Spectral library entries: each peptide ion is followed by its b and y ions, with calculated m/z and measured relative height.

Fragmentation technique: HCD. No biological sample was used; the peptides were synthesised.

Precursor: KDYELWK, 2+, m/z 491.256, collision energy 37
- 147.113, 72% (y_1)
- 244.129, 23% (b_2)
- 333.192, 100% (y_2)
- 407.193, 11% (b_3)
- 446.276, 35% (y_3)
- 536.235, 15% (b_4)
- 575.319, 13% (y_4)
- 649.319, 18% (b_5)
- 738.382, 28% (y_5)
- 835.398, 4% (b_6)
- 853.409, 54% (y_6)

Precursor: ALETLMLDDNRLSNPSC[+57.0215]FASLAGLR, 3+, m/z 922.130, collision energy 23
- 175.119, 9% (y_1)
- 185.128, 23% (b_2)
- 314.171, 13% (b_3)
- 345.224, 11% (y_3)
- 415.219, 17% (b_4)
- 416.262, 6% (y_4)
- 528.303, 24% (b_5)
- 529.346, 4% (y_5)
- 589.803, 69% (y_11 2+)
- 616.378, 14% (y_6)
- 636.816, 7% (b_11 2+)
- 646.824, 14% (y_12 2+)
- 659.343, 14% (b_6)
- 687.415, 15% (y_7)
- 693.358, 11% (b_12 2+)
- 736.874, 5% (b_13 2+)
- 772.427, 12% (b_7)
- 793.896, 18% (b_14 2+)
- 824.933, 12% (y_15 2+)
- 834.483, 21% (y_8)
- 881.954, 20% (y_16 2+)
- 887.454, 7% (b_8)
- 939.468, 18% (y_17 2+)
- 994.514, 15% (y_9)
- 996.981, 79% (y_18 2+)
- 1053.523, 72% (y_19 2+)
- 1081.546, 8% (y_10)
- 1119.044, 100% (y_20 2+)
- 1175.586, 32% (y_21 2+)
- 1178.599, 42% (y_11)
- 1226.110, 28% (y_22 2+)
- 1290.631, 16% (y_23 2+)
- 1292.642, 8% (y_12)
- 1586.784, 16% (b_14)

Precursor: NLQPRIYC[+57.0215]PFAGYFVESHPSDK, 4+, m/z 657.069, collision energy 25
- 147.113, 7% (y_1)
- 228.134, 18% (b_2)
- 356.193, 19% (b_3)
- 446.225, 23% (y_4)
- 523.266, 15% (b_8 2+)
- 527.584, 17% (y_14 3+)
- 604.783, 5% (y_10 2+)
- 633.293, 22% (y_11 2+)
- 668.812, 29% (y_12 2+)
- 670.315, 6% (y_6)
- 742.346, 11% (y_13 2+)
- 757.362, 100% (y_19 3+)
- 790.873, 53% (y_14 2+)
- 790.888, 53% (b_13 2+)
- 799.358, 16% (y_7)
- 800.048, 68% (y_20 3+)
- 898.427, 22% (y_8)
- 1045.525, 23% (b_8)
- 1265.580, 5% (y_11)

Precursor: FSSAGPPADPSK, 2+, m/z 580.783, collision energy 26
- 147.113, 11% (y_1)
- 235.108, 31% (b_2)
- 322.140, 6% (b_3)
- 331.198, 44% (y_3)
- 356.187, 38% (y_7 2+)
- 384.698, 16% (y_8 2+)
- 393.177, 9% (b_4)
- 446.225, 8% (y_4)
- 450.198, 10% (b_5)
- 463.733, 22% (y_10 2+)
- 507.249, 6% (y_11 2+)
- 614.314, 19% (y_6)
- 711.367, 100% (y_7)
- 768.389, 82% (y_8)
- 830.368, 19% (b_9)
- 839.426, 32% (y_9)
- 926.458, 58% (y_10)
- 1013.490, 14% (y_11)